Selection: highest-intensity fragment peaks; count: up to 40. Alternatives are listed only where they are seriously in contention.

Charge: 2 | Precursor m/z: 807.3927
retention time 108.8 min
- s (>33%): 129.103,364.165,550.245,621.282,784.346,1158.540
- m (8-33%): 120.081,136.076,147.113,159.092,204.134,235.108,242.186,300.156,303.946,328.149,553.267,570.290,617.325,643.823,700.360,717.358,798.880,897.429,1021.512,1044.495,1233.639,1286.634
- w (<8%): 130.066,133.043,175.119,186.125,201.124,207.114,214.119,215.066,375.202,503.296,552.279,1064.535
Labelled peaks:
147.113: y1 +K
204.134: y2 +G
364.165: y3 +C[Carbamidomethyl]
550.245: y4 +W
621.282: y5 +A
784.346: y6 +Y
897.429: y7 +L
1044.495: y8 +F
1158.540: y9 +N
1286.634: y10 +K
643.823: y10^2+
700.360: y11^2+ +I
215.066: b2 +[Acetyl]-GD
328.149: b3 +I
570.290: b5 +KN
717.358: b6 +F
1064.535: b9 +LYA
129.103: y1-18
186.125: y2-18
552.279: b5-18
553.267: b5-17
300.156: a3
798.880: p-17^2+
207.114: internal-YA-28
235.108: internal-YA
242.186: internal-IK
375.202: internal-NFL
503.296: internal-IKNF
120.081: imm(F)
133.043: imm(C(cam))
136.076: imm(Y)
159.092: imm(W)
Rank 1: [Acetyl]-GDIKNFLYAWC[Carbamidomethyl]GK
Match probability: 99%
PTMs: acetylation on the N-terminus and carbamidomethylation on C11
Formula: C75H108N18O20S
Theoretical neutral mass: 1612.7708 Da
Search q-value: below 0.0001
Neutral mass: 1612.771 Da
Order not fixed by the main ion series: G1-D2

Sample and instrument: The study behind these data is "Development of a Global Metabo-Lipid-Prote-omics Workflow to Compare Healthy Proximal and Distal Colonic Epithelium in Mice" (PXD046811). Source species: Mus musculus. Sample conditions: genotype: wild type; health: healthy. The proteins underwent trypsin digestion. Fragment spectra were generated by HCD and measured on Q Exactive HF-X.